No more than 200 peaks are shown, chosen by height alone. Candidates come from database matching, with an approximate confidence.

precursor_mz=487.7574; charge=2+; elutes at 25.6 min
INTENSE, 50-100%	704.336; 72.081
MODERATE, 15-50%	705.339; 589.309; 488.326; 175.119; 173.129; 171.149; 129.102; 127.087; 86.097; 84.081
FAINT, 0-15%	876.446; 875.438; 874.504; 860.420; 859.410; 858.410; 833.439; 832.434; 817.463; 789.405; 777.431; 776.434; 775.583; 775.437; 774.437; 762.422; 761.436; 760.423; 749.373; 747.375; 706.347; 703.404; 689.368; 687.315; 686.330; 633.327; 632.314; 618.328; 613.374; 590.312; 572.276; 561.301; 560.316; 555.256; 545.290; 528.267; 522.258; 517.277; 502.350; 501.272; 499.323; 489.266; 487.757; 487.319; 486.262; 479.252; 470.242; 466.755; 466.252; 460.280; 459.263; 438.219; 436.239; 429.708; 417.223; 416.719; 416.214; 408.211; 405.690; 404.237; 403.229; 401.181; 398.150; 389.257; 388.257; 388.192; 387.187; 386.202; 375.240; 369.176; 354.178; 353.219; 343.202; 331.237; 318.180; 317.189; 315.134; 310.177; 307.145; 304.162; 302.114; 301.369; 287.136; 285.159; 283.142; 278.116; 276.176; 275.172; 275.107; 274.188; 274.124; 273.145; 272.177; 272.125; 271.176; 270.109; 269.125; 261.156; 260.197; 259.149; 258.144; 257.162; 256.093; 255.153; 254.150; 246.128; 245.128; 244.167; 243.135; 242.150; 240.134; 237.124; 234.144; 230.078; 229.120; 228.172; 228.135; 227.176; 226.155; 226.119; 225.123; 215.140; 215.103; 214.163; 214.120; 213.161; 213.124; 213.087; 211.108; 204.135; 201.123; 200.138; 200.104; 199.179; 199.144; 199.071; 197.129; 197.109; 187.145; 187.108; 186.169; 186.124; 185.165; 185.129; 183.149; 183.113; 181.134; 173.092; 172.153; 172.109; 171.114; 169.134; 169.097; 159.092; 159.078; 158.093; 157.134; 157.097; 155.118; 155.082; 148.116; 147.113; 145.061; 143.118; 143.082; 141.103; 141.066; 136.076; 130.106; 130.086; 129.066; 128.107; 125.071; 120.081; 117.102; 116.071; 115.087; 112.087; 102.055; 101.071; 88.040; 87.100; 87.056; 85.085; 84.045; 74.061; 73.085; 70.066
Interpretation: VK[Carbamyl]DWVER
P(correct): 0.70
Lower-ranked matches: [Carbamyl]-VKDWVER [0.20]
From protein: Acetyl-CoA carboxylase 1 (ACACA, Q13085); Organism: Homo sapiens; Precursor neutral mass: 973.500 Da
Marked peaks for the leading candidate: 72.081 immonium V, 73.085 immonium V 13C, 84.045 immonium E-H2O, 88.040 immonium D, 102.055 immonium E, 112.087 immonium R-NH3, 158.093 y(1)-NH3, 159.092 immonium W, 175.119 y(1), 254.150 b(2)-NH3, 255.153 b(2)-NH3 13C, 271.176 b(2), 272.177 b(2) 13C, 287.136 y(2)-NH3, 304.162 y(2), 369.176 b(3)-NH3, 386.202 b(3), 401.181 int DWV, 403.229 y(3), 404.237 y(3) 13C, 429.708 y(6)-NH3++, 438.219 y(6)++, 487.757 precursor++, 555.256 b(4)-NH3, 589.309 y(4), 590.312 y(4) 13C, 686.330 y(5)-H2O, 687.315 y(5)-NH3, 704.336 y(5), 705.339 y(5) 13C, 706.347 y(5) 13C2, 858.410 y(6)-NH3, 859.410 y(6)-NH3 13C, 860.420 y(6)-NH3 13C2, 875.438 y(6), 876.446 y(6) 13C

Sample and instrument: The sample was obtained from Homo sapiens. RNA pull-down with streptavidin magnetic beads; eluted proteins were run on SDS-PAGE and Coomassie stained, then in-gel digested with trypsin and desalted on C18; analysed by nanoLC-MS/MS (60 min gradient, C18) on a Q Exactive HF-X with DDA in positive mode. Conditions of this sample: treatment: bait: biotinylated LINC00955 RNA probe. The peptides result from digestion with trypsin. Which fragmentation method? HCD.